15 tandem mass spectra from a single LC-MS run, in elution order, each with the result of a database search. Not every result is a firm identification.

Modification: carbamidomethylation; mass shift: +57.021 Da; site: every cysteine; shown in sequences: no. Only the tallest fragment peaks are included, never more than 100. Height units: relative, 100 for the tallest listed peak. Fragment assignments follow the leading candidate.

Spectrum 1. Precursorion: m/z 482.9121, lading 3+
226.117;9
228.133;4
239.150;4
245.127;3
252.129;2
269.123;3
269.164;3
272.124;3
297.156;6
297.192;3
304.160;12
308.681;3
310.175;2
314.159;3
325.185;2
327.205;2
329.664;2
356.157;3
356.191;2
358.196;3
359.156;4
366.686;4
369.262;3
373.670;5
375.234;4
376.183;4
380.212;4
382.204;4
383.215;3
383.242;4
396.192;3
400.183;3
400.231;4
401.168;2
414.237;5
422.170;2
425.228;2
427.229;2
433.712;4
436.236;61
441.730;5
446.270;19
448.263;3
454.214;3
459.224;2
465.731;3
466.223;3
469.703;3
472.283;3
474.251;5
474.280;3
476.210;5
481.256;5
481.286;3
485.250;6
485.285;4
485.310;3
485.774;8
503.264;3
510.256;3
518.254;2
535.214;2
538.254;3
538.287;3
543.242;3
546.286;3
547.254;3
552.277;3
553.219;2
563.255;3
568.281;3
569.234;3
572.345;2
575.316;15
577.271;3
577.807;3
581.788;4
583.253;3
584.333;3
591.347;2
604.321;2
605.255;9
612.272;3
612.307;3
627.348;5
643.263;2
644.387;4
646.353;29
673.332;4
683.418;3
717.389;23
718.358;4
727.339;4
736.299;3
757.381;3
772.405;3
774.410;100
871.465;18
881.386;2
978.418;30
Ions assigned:
304.160 → y2
476.210 → y4
605.255 → y5
978.418 → y8
Possible identities: {"LVQKPFEEGDER": "highly likely, 90%"}
PTMs: none
Error: -0.4 ppm
Cleavages seen: 4 of 11
Precursor neutral mass: 1445.714 Da

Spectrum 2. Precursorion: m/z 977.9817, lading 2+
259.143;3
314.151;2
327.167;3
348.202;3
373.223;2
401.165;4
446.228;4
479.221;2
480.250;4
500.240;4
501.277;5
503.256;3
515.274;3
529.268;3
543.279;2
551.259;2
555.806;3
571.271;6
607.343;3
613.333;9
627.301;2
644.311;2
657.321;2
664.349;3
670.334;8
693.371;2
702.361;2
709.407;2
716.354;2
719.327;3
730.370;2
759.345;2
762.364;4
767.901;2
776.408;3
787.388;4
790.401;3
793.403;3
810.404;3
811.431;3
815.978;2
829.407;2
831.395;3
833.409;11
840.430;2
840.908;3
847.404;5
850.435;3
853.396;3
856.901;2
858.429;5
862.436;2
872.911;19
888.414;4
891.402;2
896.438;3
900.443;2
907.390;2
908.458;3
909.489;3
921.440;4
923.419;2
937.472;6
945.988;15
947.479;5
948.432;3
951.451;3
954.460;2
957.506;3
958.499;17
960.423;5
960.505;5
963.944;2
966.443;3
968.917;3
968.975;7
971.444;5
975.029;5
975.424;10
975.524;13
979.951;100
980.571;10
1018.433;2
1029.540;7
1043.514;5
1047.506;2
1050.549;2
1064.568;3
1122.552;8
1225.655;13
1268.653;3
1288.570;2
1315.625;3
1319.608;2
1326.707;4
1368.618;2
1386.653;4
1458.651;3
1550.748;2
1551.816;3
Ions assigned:
762.364 → y6
833.409 → y7
948.432 → y8
1047.506 → y9
1550.748 → y13
872.911 → y15^2+
921.440 → y16^2+
348.202 → b3
908.458 → b8
1122.552 → b10
840.908 → y15-CH4SO^2+
446.228 → b8-NH3^2+
831.395 → b15-H2O^2+
968.975 → p-H2O^2+
Possible identities: {"LPHGDQLFVDAPEM[+15.9949]IEK": "highly likely, 90%"}
PTMs: oxidation on M14
Error: -0.9 ppm
Cleavages seen: 8 of 16
Protein's organism: Arabidopsis thaliana
Precursor neutral mass: 1953.949 Da

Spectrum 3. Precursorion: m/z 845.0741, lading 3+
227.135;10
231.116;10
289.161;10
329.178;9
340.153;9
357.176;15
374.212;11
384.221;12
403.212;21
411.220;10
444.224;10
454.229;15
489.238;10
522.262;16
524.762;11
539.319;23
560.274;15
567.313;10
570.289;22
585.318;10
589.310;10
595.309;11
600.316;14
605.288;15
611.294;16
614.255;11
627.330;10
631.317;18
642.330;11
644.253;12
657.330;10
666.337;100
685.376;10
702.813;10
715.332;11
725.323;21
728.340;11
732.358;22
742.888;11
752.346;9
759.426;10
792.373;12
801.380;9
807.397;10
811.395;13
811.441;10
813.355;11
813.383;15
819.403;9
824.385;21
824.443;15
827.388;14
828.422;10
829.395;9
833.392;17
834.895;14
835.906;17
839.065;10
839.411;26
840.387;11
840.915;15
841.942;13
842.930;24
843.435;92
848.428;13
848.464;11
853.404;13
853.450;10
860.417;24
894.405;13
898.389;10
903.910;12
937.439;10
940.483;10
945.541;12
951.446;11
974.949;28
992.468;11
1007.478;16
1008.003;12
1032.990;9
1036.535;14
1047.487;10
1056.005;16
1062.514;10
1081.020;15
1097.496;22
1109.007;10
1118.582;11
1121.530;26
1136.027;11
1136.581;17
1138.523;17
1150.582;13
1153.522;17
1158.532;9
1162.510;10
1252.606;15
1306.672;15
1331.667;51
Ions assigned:
903.910 → y15^2+
974.949 → y17^2+
1081.020 → y19^2+
1138.523 → y20^2+
585.318 → b5
828.422 → y7-NH3
829.395 → y14-H2O^2+
454.229 → b4-H2O
567.313 → b5-H2O
839.065 → p-H2O^3+
839.411 → p-NH3^3+
Possible identities: {"EKDVIAAMEQDTDELKQETPSR": "about even, 60%"}
Precursor neutral mass: 2532.200 Da

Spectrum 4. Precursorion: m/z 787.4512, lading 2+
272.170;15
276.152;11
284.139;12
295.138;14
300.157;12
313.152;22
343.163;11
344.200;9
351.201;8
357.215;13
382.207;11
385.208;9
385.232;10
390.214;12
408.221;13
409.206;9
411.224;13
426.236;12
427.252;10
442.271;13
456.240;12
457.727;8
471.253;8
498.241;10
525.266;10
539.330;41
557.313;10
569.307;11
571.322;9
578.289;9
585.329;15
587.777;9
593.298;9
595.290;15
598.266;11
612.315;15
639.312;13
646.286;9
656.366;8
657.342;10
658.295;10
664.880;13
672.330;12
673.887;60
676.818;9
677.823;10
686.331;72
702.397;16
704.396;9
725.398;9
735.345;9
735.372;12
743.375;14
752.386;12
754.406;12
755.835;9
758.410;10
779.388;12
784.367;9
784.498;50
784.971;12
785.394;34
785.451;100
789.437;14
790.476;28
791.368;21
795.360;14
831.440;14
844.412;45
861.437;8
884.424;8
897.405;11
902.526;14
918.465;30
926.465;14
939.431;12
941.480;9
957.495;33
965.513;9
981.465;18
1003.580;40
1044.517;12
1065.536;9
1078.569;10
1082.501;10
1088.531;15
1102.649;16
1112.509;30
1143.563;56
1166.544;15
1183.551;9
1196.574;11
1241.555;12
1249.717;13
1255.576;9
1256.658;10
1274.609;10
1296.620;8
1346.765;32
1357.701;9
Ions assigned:
902.526 → y8
1003.580 → y9
1102.649 → y10
1249.717 → y11
1346.765 → y12
673.887 → y12^2+
571.322 → b5
664.880 → y12-H2O^2+
Possible identities: {"NLPFVTTNIDALKK": "highly likely, 90%"}
PTMs: none
Error: +0.2 ppm
Cleavages seen: 5 of 13
Precursor neutral mass: 1572.888 Da

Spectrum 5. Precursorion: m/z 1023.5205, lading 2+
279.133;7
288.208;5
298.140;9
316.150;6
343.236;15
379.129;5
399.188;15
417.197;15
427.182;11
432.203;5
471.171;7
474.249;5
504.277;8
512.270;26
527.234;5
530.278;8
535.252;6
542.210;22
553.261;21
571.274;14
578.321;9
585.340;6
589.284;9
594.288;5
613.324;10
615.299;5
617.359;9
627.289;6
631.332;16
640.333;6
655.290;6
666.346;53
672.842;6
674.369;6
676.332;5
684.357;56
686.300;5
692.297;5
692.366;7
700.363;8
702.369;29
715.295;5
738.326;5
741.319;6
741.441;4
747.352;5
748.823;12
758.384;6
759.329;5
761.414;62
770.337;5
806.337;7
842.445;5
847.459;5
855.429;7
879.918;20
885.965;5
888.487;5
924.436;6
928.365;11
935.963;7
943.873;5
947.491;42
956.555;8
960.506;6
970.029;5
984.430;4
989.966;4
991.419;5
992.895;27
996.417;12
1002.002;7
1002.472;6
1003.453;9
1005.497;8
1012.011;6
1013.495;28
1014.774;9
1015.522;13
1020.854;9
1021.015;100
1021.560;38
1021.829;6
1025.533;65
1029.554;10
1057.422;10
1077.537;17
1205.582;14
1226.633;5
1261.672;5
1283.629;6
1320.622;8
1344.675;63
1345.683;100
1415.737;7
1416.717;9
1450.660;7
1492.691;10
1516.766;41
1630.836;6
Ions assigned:
343.236 → y3
761.414 → y7
960.506 → y9
1344.675 → y13
672.842 → y13^2+
1415.737 → y14
1516.766 → y15
316.150 → b3
417.197 → b4
530.278 → b5
631.332 → b6
702.369 → b7
298.140 → b3-H2O
399.188 → b4-H2O
512.270 → b5-H2O
613.324 → b6-H2O
684.357 → b7-H2O
674.369 → a7
1345.683 → y13 isotope
Possible identities: {"SDLTITAPGETQAAEAFPVK": "highly likely, 90%"}
PTMs: none
Error: -2.6 ppm
Cleavages seen: 8 of 19
Precursor neutral mass: 2045.026 Da

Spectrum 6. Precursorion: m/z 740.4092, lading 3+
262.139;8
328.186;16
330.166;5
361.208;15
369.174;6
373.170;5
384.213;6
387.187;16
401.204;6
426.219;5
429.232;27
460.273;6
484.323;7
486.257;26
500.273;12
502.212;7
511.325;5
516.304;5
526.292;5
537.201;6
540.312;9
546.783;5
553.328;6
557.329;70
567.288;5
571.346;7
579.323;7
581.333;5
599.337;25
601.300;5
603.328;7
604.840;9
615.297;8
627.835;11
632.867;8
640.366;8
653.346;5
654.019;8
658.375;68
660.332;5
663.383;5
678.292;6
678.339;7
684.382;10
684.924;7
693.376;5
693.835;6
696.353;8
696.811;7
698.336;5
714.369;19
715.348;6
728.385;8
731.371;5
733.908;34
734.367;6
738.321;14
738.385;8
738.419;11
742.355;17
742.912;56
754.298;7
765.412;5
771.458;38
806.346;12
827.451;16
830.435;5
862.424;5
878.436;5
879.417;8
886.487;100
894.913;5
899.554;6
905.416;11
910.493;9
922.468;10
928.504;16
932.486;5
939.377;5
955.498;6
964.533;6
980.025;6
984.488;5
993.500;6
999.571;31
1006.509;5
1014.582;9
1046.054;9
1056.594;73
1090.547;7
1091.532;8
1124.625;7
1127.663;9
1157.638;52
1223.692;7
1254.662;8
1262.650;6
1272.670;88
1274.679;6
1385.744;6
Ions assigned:
899.554 → y9
1014.582 → y10
1127.663 → y11
632.867 → y12^2+
964.533 → y17^2+
1046.054 → y18^2+
567.288 → b4
714.369 → b5
827.451 → b6
955.498 → b7
546.783 → b8^2+
603.328 → b9^2+
511.325 → y5-H2O
696.353 → b5-H2O
980.025 → b17-NH3^2+
Possible identities: {"KYQFFLQHLDTIGVATLPK": "highly likely, 90%"}
PTMs: none
Error: -4.2 ppm
Cleavages seen: 9 of 18
Precursor neutral mass: 2218.206 Da

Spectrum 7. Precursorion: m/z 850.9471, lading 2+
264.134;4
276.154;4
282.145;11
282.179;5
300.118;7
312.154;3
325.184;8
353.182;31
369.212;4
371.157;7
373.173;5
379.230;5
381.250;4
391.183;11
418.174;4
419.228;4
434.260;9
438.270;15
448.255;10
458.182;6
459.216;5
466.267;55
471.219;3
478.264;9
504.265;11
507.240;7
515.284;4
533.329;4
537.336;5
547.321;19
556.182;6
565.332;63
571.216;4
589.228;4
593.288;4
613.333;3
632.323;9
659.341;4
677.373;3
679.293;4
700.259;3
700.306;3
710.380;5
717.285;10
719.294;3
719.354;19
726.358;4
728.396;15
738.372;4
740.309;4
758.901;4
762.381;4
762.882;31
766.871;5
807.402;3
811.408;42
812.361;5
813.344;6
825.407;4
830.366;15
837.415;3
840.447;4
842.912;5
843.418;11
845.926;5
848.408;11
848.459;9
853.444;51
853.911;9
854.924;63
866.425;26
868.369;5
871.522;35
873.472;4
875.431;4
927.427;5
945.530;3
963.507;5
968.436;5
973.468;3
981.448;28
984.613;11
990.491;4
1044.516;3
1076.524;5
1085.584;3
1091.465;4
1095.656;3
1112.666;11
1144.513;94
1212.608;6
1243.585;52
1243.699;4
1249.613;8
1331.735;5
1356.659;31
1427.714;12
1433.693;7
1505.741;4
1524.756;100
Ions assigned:
434.260 → y4
533.329 → y5
871.522 → y8
984.613 → y9
1112.666 → y10
1243.699 → y11
758.901 → y14^2+
300.118 → b3
371.157 → b4
458.182 → b5
589.228 → b6
717.285 → b7
830.366 → b8
927.427 → b9
1095.656 → y10-NH3
571.216 → b6-H2O
700.259 → b7-NH3
812.361 → b8-H2O
813.344 → b8-NH3
1249.613 → b12-H2O
Possible identities: {"SPDASMQLPQIVSSLK": "highly likely, 90%"}
PTMs: none
Error: -1.1 ppm
Cleavages seen: 10 of 15
Precursor neutral mass: 1699.880 Da

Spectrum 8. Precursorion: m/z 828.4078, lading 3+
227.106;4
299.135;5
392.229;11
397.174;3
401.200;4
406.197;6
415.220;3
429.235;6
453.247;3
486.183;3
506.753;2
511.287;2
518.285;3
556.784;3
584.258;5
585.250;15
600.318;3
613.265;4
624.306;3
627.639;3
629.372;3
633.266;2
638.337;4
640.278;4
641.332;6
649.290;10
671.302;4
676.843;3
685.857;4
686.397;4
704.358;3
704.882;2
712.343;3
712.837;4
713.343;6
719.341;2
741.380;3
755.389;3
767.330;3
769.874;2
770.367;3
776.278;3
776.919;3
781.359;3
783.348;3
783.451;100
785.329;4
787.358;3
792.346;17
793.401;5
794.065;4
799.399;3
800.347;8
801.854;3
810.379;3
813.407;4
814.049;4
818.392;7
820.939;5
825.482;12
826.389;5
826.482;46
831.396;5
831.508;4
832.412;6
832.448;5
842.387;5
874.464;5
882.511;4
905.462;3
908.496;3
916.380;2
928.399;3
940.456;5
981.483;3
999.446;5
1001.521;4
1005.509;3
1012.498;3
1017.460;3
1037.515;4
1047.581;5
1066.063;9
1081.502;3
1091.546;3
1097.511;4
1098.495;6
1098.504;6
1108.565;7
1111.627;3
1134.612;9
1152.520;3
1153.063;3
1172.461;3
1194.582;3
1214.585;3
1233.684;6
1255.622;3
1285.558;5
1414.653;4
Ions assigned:
629.372 → y5
686.397 → y6
783.451 → y7
392.229 → y7^2+
882.511 → y8
1111.627 → y10
486.183 → b5
585.250 → b6
785.329 → b8
1172.461 → b12
1285.558 → b13
704.882 → y13-H2O^2+
776.919 → y15-H2O^2+
905.462 → y17-H2O^2+
767.330 → b8-H2O
Possible identities: {"DSGPEVAEQSGDISQTVPGPLFPR": "highly likely, 90%"}
PTMs: none
Error: +1.6 ppm
Cleavages seen: 10 of 23
Precursor neutral mass: 2482.202 Da

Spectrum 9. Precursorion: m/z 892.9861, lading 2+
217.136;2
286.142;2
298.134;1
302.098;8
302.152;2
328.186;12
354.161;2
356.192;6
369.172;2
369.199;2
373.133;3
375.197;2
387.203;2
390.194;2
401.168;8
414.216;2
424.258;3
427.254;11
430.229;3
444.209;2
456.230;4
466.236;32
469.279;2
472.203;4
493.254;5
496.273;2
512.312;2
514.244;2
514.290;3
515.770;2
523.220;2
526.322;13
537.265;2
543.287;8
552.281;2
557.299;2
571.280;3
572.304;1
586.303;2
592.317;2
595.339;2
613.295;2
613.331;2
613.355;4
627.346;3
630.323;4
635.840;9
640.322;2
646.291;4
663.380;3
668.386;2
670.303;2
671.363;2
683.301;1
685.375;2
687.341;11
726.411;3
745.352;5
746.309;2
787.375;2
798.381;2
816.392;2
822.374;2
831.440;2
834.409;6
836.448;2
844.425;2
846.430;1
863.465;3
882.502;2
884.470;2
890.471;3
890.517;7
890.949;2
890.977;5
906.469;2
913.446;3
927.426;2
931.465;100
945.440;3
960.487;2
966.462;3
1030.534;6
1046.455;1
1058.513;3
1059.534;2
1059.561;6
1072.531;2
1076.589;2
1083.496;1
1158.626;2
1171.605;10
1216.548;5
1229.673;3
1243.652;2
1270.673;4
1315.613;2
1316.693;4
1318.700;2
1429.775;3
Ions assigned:
369.199 → y3
456.230 → y4
668.386 → y6
831.440 → y7
960.487 → y8
1059.561 → y9
1158.626 → y10
1229.673 → y11
1316.693 → y12
1429.775 → y13
836.448 → y15^2+
356.192 → b3
469.279 → b4
627.346 → b6
726.411 → b7
552.281 → y5-NH3
884.470 → p-NH3^2+
Possible identities: {"INQISAVVEYVLSGHR": "highly likely, 90%"}
PTMs: none
Error: -0.2 ppm
Cleavages seen: 11 of 15
Precursor neutral mass: 1783.958 Da

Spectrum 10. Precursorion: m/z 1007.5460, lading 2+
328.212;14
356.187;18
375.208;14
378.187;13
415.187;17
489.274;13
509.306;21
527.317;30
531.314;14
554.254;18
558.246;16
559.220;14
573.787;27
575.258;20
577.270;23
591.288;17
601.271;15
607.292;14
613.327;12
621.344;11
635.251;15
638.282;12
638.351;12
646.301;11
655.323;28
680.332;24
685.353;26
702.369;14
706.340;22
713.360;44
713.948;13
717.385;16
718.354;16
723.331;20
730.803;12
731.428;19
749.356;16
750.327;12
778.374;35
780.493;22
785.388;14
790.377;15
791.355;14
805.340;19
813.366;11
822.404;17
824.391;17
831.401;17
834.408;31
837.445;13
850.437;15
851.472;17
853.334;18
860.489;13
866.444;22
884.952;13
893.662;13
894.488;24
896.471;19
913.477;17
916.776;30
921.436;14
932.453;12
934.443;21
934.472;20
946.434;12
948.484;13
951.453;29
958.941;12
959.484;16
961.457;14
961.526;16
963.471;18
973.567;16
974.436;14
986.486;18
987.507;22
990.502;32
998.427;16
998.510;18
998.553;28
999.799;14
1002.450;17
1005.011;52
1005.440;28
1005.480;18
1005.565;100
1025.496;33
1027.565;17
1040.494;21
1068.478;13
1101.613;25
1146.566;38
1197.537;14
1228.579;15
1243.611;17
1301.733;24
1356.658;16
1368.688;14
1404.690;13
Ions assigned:
531.314 → y5
731.428 → y7
1101.613 → y10
1301.733 → y12
713.360 → b6
913.477 → b8
884.952 → b16^2+
Possible identities: {"LDFSHITVELQTVDGLVK": "highly likely, 90%"}
PTMs: none
Error: -0.4 ppm
Cleavages seen: 5 of 17
Precursor neutral mass: 2013.077 Da

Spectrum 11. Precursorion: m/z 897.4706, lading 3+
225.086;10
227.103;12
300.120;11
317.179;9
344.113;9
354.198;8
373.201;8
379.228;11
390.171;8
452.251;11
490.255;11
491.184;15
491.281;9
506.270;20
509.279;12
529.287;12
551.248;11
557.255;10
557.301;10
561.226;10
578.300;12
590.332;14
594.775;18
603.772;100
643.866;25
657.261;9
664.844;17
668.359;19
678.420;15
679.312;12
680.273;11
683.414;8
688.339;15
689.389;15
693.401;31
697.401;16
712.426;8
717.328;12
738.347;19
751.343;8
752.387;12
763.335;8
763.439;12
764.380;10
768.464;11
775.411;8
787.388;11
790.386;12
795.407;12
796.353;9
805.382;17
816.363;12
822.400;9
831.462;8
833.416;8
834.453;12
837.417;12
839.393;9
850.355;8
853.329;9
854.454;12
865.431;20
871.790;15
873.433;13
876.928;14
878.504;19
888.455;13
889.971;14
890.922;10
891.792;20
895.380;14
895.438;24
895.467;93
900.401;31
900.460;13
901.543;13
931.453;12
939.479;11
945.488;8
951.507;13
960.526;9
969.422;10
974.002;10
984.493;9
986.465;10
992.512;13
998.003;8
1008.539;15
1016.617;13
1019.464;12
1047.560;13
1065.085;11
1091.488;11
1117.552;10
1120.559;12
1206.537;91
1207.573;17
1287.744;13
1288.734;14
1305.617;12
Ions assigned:
506.270 → y4
865.431 → y8
1206.537 → y11
603.772 → y11^2+
1305.617 → y12
752.387 → y14^2+
689.389 → b6
1016.617 → b9
790.386 → y7-H2O
1091.488 → y10-H2O
594.775 → y11-H2O^2+
992.512 → y19-H2O^2+
891.792 → p-NH3^3+
Possible identities: {"VLYEAITLLGNVVVPEDGTSNPAYR": "highly likely, 90%"}
PTMs: none
Error: -2.3 ppm
Cleavages seen: 7 of 24
Precursor neutral mass: 2689.390 Da

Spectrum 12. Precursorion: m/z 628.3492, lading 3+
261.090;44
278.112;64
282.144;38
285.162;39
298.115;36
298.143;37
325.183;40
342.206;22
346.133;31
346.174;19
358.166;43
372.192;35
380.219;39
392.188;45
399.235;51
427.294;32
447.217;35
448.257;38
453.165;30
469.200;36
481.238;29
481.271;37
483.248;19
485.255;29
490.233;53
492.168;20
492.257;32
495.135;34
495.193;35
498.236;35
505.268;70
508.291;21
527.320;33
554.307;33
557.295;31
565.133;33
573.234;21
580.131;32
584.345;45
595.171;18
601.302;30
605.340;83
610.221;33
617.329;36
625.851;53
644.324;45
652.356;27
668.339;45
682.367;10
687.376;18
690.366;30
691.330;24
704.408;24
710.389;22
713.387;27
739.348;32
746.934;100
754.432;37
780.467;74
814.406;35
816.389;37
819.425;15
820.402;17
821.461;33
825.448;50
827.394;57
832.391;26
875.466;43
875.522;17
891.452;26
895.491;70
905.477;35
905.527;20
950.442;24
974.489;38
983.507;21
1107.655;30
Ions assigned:
554.307 → y4
780.467 → y6
895.491 → y7
448.257 → y7^2+
1107.655 → y9
746.934 → y13^2+
278.112 → b2
875.466 → b8
261.090 → b2-NH3
601.302 → b5-NH3
Possible identities: {"YNLLNSAVLDLLEHIR": "highly likely, 90%"}
PTMs: none
Error: -2.9 ppm
Cleavages seen: 7 of 15
Precursor neutral mass: 1882.026 Da

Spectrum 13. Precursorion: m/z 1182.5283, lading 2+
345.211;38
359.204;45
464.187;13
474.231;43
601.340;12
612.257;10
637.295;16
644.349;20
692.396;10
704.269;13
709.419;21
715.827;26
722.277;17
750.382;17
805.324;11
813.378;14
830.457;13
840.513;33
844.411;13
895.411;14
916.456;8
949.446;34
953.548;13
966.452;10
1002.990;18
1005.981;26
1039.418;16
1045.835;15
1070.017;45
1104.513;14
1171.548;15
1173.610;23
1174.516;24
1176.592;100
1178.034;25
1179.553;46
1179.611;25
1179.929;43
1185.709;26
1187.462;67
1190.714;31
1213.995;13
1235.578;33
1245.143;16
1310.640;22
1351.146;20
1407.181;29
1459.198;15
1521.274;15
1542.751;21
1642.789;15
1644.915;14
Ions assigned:
359.204 → y3
474.231 → y4
637.295 → y5
750.382 → y6
966.452 → y8
1176.592 → y10
1642.789 → y14
722.277 → b6
813.378 → y14-NH3^2+
704.269 → b6-H2O
805.324 → b7-H2O
1039.418 → b9-H2O
Possible identities: {"ESDWGFTSFMPLSELYDPSR": "highly likely, 90%"}
PTMs: none
Error: +0.2 ppm
Cleavages seen: 7 of 19
Precursor neutral mass: 2363.042 Da

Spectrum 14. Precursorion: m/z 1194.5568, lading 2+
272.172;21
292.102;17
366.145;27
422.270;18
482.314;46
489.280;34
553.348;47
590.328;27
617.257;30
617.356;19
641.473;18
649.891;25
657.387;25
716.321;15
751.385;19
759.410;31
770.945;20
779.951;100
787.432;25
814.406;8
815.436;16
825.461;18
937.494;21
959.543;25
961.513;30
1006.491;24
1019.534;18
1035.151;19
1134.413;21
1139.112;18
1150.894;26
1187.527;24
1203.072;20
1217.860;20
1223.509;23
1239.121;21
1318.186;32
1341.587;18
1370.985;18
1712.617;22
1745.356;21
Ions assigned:
272.172 → y2
482.314 → y4
553.348 → y5
961.513 → y9
814.406 → y14^2+
617.257 → b6
1223.509 → b11
Possible identities: {"LMADADSGEFWGFFGGFAPLPR": "highly likely, 90%"}
PTMs: none
Error: -2.3 ppm
Cleavages seen: 7 of 21
Precursor neutral mass: 2387.099 Da

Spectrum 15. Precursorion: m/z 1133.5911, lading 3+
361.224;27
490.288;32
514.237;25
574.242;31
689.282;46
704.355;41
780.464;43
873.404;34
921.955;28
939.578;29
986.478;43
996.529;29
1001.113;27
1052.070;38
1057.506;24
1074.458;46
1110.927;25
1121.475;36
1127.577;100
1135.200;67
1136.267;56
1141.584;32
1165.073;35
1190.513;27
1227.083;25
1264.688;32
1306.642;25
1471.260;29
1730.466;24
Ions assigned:
361.224 → y3
574.242 → b5
689.282 → b6
873.404 → b8
986.478 → b9
1057.506 → b10
1165.073 → b21^2+
1127.577 → p-H2O^3+
Possible identities: {"SENKDDALLALQIAFDLVENEHQAFLLSVR": "about even, 60%"}
Precursor neutral mass: 3397.751 Da

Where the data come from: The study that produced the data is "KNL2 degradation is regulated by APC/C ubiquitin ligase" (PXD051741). The material is from Arabidopsis thaliana. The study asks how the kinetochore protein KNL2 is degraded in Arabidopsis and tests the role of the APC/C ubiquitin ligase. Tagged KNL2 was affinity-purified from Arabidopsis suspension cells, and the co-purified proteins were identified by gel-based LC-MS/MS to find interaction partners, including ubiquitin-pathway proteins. Experimental condition: extract: IgG bead affinity purification, in-gel tryptic digest. The protease used was trypsin. The instrument was maXis.